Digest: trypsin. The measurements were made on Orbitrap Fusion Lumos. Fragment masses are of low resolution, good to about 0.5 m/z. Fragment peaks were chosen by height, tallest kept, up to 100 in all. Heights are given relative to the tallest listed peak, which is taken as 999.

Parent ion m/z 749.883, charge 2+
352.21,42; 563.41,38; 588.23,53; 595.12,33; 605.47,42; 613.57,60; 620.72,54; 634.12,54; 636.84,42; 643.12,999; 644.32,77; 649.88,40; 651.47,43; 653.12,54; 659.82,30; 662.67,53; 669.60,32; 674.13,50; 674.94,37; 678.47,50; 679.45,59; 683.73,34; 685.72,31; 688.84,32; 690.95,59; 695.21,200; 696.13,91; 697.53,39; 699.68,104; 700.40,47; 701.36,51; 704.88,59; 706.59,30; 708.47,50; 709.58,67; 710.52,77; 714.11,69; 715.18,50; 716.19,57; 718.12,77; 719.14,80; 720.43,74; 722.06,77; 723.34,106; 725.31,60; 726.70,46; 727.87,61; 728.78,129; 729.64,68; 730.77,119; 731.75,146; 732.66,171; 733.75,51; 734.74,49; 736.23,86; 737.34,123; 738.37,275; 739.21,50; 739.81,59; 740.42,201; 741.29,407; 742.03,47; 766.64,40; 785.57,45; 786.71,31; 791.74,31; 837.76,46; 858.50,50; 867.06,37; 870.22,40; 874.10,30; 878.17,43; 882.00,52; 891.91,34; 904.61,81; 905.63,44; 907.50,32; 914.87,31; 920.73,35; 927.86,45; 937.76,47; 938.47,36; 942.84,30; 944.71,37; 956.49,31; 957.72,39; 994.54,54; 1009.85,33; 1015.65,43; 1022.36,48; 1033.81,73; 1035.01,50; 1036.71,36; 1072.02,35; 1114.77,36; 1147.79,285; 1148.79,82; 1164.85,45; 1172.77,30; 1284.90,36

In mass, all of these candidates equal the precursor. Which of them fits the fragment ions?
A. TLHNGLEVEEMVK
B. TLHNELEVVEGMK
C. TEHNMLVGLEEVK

B, TLHNELEVVEGMK. b and y ions matched to peaks: 8 for A, 14 for B and 5 for C.

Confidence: firm, 99%
Explained peaks:
* 352.21 = b3
* 563.41 = y5
* 643.12 = y11^2
* 699.68 = y12^2
* 708.47 = b6
* 741.29 = precursor-H2O^2
* 904.61 = y8
* 905.63 = y8+i
* 1015.65 = y9-H2O
* 1147.79 = y10
* 1148.79 = y10+i
* 1164.85 = b10